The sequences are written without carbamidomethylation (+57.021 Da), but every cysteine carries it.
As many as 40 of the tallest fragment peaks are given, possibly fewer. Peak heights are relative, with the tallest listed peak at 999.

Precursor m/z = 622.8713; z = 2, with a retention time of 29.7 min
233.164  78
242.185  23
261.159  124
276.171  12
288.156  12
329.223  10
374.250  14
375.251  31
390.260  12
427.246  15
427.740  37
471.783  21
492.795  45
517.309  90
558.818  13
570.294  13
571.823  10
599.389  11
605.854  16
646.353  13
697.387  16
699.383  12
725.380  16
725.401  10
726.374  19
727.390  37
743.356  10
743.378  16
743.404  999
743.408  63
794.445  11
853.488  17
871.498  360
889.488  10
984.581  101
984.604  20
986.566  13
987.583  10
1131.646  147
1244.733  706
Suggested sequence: IFLKPETLQR
Estimated confidence: confident, 99%
Mods: none
Chemical formula: C58H97N15O15
Theoretical neutral mass: 1243.7289 Da
Error: -0.7 ppm
Explained intensity: 88%
Backbone bonds with an ion: 7 of 9
Precursor neutral mass: 1243.728 Da
Residues the ladder does not order: T7-L8, Q9-R10
Marked peaks:
- y4, 517.31
- y5 +E, 646.35
- y6 +P, 743.40
- y7 +K, 871.50
- y8 +L, 984.58
- y8 2+, 492.80
- y9 +F, 1131.65
- b2 +IF, 261.16
- b5 +LKP, 599.39
- b8 2+ +ETL, 471.78
- y6-NH3, 726.37
- y7-H2O, 853.49
- y7-H2O 2+, 427.25
- y7-NH3 2+, 427.74
- a2, 233.16
- p, 1244.73
- int LK, 242.19

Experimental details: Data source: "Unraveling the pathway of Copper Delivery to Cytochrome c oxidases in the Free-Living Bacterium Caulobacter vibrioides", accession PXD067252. Origin (species): Caulobacter vibrioides NA1000. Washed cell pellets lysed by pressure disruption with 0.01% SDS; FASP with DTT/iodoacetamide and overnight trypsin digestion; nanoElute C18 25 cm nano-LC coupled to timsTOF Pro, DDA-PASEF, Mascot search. Protease used: trypsin. Data were collected on timsTOF Pro.